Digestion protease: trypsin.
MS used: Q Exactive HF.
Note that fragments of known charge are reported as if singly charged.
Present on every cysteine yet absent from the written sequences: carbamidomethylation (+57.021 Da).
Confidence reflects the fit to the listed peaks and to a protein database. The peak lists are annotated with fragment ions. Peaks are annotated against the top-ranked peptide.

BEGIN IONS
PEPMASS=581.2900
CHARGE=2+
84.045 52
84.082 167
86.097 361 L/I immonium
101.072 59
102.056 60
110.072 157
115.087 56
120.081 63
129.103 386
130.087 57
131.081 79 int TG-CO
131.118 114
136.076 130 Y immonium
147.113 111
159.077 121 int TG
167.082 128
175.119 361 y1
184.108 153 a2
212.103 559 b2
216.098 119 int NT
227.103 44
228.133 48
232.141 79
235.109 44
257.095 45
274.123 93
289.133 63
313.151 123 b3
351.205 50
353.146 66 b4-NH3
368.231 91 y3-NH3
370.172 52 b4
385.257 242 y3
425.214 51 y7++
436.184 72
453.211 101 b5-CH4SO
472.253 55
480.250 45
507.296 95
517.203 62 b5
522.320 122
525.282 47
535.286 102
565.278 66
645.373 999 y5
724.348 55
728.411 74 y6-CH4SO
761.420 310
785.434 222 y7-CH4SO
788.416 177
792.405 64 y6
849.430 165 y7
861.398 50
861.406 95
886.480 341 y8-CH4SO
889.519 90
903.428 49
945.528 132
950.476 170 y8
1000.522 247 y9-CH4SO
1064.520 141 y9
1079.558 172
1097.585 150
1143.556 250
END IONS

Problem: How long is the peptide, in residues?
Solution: 10 residues.

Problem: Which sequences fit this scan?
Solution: {"PNTGM[Oxidation]PYPLR": "99%"}

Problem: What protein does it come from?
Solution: Biotin carboxylase (SMACR_09567, A0A8S8ZG96), residues 1450 to 1459.

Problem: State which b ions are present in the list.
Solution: b2, b3, b4 and b5.

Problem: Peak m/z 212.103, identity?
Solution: At m/z 212.103 the ion is b2, which denotes the first 2 residues (PN), charge 1+.

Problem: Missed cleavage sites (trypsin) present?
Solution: No site was missed.